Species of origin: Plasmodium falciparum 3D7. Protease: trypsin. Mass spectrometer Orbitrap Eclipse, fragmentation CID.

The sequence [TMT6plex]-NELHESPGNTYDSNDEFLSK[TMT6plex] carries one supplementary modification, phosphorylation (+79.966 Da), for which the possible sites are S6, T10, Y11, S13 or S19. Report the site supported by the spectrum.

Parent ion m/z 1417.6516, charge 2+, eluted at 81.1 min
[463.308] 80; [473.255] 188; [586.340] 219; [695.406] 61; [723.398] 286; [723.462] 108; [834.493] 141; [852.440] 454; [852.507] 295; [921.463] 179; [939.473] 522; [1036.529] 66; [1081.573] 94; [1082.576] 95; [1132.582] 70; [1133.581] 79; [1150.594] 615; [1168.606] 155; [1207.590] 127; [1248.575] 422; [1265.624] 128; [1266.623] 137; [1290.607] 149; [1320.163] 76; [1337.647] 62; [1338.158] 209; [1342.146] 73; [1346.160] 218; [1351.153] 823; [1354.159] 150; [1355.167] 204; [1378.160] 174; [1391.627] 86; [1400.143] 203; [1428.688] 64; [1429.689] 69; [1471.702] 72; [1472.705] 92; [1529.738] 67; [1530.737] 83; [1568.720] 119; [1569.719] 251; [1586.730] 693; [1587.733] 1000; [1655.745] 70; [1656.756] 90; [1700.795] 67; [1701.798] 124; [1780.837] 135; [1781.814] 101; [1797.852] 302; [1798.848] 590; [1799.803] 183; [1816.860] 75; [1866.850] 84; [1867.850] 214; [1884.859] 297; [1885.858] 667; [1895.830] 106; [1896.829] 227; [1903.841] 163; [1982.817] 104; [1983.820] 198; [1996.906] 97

S13 is the site: [TMT6plex]-NELHESPGNTYDS[Phospho]NDEFLSK[TMT6plex]. Evidence: y8 at 1248.575, b11 at 1471.702 and b12 at 1586.730. Fits S13. Does not fit Y11. Supporting ion data: y8 at 1248.575, b11 at 1471.702 and b12 at 1586.730. Fit: S13, not T10. There is a fit between y4 at 723.462, y5 at 852.507 and y7 at 1081.573 and S13, and none between y4 at 723.462, y5 at 852.507 and y7 at 1081.573 and S19.

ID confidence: confident, 99%
Fragment ions: y2 (463.308), b2 (473.255), b3 (586.340), a4 (695.406), b4 (723.398), y4 (723.462), y5-H2O (834.493), b5 (852.440), y5 (852.507), b6-H2O (921.463), b6 (939.473), b7 (1036.529), y7 (1081.573), y7 isotope (1082.576), y8-H3PO4 (1150.594), b9 (1207.590), y8 (1248.575), y9-H3PO4 (1265.624), y9-H3PO4 isotope (1266.623), y10-H3PO4 (1428.688), y10-H3PO4 isotope (1429.689), b11 (1471.702), b11 isotope (1472.705), y11-H3PO4 (1529.738), y11-H3PO4 isotope (1530.737), b12-H2O (1568.720), b12 (1586.730), b12 isotope (1587.733), b13-H3PO4 (1655.745), b13-H3PO4 isotope (1656.756), y13-H3PO4 (1700.795), y13-H3PO4 isotope (1701.798), y14-H3PO4 (1797.852), y14-H3PO4 isotope (1798.848), y14 (1895.830), y14 isotope (1896.829)